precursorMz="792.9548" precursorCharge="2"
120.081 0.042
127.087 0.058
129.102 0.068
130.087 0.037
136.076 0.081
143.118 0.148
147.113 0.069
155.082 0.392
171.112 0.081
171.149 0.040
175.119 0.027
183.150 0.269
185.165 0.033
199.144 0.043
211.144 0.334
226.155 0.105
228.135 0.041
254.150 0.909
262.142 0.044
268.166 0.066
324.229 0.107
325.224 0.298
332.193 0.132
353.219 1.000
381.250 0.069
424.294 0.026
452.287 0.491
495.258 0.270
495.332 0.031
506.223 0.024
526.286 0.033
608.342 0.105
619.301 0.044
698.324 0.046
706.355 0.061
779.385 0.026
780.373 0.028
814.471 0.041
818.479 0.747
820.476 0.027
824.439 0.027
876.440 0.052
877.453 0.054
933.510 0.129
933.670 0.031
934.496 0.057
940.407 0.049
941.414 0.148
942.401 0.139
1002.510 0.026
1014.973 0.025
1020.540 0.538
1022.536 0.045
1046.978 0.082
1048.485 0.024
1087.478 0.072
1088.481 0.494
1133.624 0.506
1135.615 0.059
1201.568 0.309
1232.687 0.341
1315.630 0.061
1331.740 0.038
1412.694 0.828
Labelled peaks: b4 (353.219), b3 (254.150), y7 (818.479), y9 (1020.540), y10 (1133.624), b5 (452.287), b2 (155.082), y11 (1232.687), internal PL (211.144), a4 (325.224), y4 (495.258), internal PL-28 (183.150), y3 (332.193), y8 (933.510), internal PLL (324.229), a3 (226.155), y5 (608.342), Imm-Y (136.076), y1 (147.113), y1-18 (129.102), a2 (127.087), internal VV (199.144), internal VV-28 (171.149), y1-17 (130.087), a5 (424.294)
Top candidate: (+26)-AGVVVLSDPLLYGQK - 90%
Modifications: an acetaldehyde adduct on the N-terminus
Precursor error: +1.7 ppm
Explained intensity: 67%
Bonds covered: 11 of 14
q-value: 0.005
Source protein: Cytosol aminopeptidase (S-Lap7, Q500X4)
Organism: Drosophila melanogaster
Precursor neutral mass: 1583.895 Da
Residues whose order the peaks leave open: A1-G2, P9-L10, G13-Q14

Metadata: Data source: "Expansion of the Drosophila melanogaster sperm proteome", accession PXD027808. Sample: Drosophila melanogaster. Sperm in LDS buffer with reducing agent, 1D SDS-PAGE, in-gel trypsin digestion; nano C18 EASY-spray column, 120 min acetonitrile gradient; Q Exactive, data-dependent Top 20 MS/MS. Recorded for this sample: strain: w1118; material: sperm from seminal vesicles; time: 7 days old; medium: cornmeal medium. The enzyme used for digestion was trypsin. The instrument was Q Exactive.